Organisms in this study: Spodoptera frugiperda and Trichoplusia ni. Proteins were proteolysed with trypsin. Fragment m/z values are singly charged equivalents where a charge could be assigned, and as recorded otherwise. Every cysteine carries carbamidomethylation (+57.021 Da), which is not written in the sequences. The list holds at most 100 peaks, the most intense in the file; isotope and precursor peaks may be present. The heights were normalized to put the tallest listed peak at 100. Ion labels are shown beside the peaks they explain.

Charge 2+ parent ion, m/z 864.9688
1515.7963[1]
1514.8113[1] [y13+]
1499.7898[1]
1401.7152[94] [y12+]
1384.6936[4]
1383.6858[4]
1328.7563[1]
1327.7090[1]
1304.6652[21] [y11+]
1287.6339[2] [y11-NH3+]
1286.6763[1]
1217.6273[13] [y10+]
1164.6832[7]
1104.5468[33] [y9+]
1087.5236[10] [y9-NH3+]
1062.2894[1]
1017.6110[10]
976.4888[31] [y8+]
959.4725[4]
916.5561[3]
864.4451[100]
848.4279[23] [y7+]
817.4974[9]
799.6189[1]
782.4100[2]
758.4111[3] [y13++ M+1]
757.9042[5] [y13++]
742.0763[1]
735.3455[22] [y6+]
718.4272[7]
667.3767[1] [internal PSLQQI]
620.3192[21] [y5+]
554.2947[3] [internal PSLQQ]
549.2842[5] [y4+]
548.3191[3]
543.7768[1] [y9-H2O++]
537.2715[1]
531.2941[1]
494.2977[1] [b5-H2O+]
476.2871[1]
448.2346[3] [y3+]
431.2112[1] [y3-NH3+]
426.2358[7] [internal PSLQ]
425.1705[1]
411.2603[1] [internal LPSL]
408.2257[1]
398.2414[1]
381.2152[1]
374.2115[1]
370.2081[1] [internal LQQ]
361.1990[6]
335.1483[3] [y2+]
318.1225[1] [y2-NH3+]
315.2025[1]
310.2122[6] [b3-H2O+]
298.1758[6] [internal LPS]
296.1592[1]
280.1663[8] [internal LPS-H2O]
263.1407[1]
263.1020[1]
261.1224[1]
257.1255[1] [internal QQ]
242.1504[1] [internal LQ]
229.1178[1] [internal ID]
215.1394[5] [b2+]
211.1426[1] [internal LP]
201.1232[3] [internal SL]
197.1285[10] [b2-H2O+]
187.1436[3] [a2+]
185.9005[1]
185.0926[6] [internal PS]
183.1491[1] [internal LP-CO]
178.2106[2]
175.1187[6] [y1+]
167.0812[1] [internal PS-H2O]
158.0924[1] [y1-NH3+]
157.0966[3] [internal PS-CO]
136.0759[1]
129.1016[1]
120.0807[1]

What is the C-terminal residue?
Arginine [R].

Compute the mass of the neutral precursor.
Taking the proton mass 1.00728 off the m/z and then multiplying by 2 gives 1727.923 Da.

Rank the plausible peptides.
LTLPSLQQIDATLCR - 99%